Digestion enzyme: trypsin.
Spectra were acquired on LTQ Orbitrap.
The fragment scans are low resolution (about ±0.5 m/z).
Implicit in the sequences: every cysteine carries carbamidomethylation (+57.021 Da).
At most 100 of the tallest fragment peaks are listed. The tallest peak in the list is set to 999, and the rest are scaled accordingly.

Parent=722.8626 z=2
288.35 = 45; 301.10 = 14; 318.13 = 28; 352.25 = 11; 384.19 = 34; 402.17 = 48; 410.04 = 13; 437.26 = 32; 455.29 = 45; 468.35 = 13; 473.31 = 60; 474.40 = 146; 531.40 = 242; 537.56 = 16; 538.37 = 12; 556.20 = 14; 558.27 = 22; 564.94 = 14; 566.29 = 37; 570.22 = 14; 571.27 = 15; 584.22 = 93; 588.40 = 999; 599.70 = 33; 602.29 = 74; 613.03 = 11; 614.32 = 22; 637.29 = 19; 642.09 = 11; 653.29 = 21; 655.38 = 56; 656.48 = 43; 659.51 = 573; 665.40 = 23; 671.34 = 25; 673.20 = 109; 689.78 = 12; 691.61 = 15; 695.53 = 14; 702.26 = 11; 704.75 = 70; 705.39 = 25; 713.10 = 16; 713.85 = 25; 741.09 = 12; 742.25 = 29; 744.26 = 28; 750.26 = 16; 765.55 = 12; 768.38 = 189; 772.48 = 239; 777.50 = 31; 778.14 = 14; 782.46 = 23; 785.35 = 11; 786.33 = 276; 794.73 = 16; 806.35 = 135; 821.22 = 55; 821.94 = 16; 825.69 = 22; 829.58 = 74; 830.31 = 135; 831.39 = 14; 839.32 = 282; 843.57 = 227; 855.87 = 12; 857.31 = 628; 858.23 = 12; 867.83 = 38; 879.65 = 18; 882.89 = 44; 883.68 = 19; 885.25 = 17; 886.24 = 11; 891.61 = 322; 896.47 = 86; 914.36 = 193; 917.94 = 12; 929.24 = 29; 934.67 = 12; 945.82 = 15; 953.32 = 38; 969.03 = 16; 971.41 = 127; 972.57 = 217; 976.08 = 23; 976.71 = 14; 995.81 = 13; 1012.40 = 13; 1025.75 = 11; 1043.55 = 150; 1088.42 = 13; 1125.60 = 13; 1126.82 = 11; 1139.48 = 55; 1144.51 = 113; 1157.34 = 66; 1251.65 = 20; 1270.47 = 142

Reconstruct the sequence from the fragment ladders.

The precursor has m/z 722.8626 and charge 2+, which gives a neutral mass of 1443.711 Da.

From the C-terminus, the y series, with water plus one proton (19.018) as its origin:
y2 288.35: +269.33 = maybe L/I + R; order not shown
y3 474.40: +186.05 = W
y4 531.40: +57.00 = G
y5 588.40: +57.00 = G
y6 659.51: +71.11 = A
y7 772.48: +112.97 = L/I
y8 843.57: +71.09 = A
y9 972.57: +129.00 = E
y10 1043.55: +70.98 = A
y11 1144.51: +100.96 = T
Step from the final y ion to the whole peptide (MH+): 300.21 = maybe H + Y, or N + W; order not shown

b-ion ladder, read starting at the N-terminus, from a single proton (1.007):
b 402.17: +401.16 = residues left unassigned
b 473.31: +71.14 = A
b 602.29: +128.98 = E
b 673.20: +70.91 = A
b 786.33: +113.13 = L/I
b 857.31: +70.98 = A
b 914.36: +57.05 = G
b 971.41: +57.05 = G
b 1157.34: +185.93 = W
b 1270.47: +113.13 = L/I
Last b ion to whole peptide (MH+, less water): 156.24 = R

From these steps alone: (300.21 Da)TAEALAGGWLR. Any L could be I.

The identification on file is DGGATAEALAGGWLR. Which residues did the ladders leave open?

300.21: DGGA, 300.107 by calculation
Its calculated mass is 1443.711 Da, and the precursor gives 1443.711.

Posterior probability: 99%
Ion assignments:
- 588.40: y_5+
- 857.31: b_10+
- 659.51: y_6+
- 839.32: b_10-H2O+
- 786.33: b_9+
- 531.40: y_4+
- 772.48: y_7+
- 843.57: y_8+
- 972.57: y_9+
- 914.36: b_11+
- 768.38: b_9-H2O+
- 1043.55: y_10+
- 474.40: y_3+
- 1270.47: b_14+
- 971.41: b_12+
- 1144.51: y_11+
- 673.20: b_8+
- 584.22: b_7-H2O+
- 896.47: b_11-H2O+
- 602.29: b_7+
- 1157.34: b_13+
- 473.31: b_6+
- 655.38: b_8-H2O+
- 1139.48: b_13-H2O+
- 402.17: b_5+
- 455.29: b_6-H2O+
- 288.35: y_2+
- 953.32: b_12-H2O+
- 384.19: b_5-H2O+
- 713.85: precursor-H2O++
- 665.40: y_14++
- 858.23: b_10+ 13C